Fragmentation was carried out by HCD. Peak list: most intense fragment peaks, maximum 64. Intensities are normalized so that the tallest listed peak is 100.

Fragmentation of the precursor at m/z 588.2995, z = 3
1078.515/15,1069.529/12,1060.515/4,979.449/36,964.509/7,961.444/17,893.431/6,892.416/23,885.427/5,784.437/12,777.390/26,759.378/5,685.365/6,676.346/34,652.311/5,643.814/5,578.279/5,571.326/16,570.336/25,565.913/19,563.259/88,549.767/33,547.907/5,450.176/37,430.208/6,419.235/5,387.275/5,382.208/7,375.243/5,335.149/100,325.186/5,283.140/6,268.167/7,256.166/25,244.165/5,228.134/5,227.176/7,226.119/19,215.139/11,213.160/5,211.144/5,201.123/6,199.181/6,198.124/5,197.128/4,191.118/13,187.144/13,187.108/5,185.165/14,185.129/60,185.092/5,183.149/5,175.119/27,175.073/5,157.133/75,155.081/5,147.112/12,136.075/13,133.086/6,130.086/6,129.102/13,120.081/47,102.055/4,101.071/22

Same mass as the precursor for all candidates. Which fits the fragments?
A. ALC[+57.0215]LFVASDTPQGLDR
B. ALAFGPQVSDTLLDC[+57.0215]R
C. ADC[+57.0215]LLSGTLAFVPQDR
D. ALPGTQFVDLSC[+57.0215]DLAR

Choose B, ALAFGPQVSDTLLDC[+57.0215]R.

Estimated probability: 99%
Peak annotations:
m/z 101.071: imm(Q)
m/z 120.081: imm(F)
m/z 155.081: internal-GP
m/z 157.133: a(2)
m/z 175.119: y(1)
m/z 185.129: b(2)
m/z 187.108: internal-VS
m/z 187.144: internal-TL-CO
m/z 197.128: internal-TL-H2O
m/z 198.124: internal-PQ-CO
m/z 199.181: internal-LL-CO
m/z 215.139: internal-TL
m/z 226.119: internal-PQ
m/z 227.176: internal-LL
m/z 228.134: internal-QV
m/z 256.166: b(3)
m/z 283.140: internal-GPQ
m/z 325.186: internal-PQV
m/z 335.149: y(2)
m/z 382.208: internal-GPQV
m/z 430.208: internal-FGPQ
m/z 450.176: y(3)
m/z 563.259: y(4)
m/z 643.814: y(11)-NH3^2
m/z 652.311: y(11)^2
m/z 676.346: y(5)
m/z 685.365: b(7)
m/z 759.378: y(6)-H2O
m/z 777.390: y(6)
m/z 784.437: b(8)
m/z 892.416: y(7)
m/z 961.444: y(8)-H2O
m/z 979.449: y(8)
m/z 1060.515: y(9)-H2O
m/z 1069.529: b(11)-H2O
m/z 1078.515: y(9)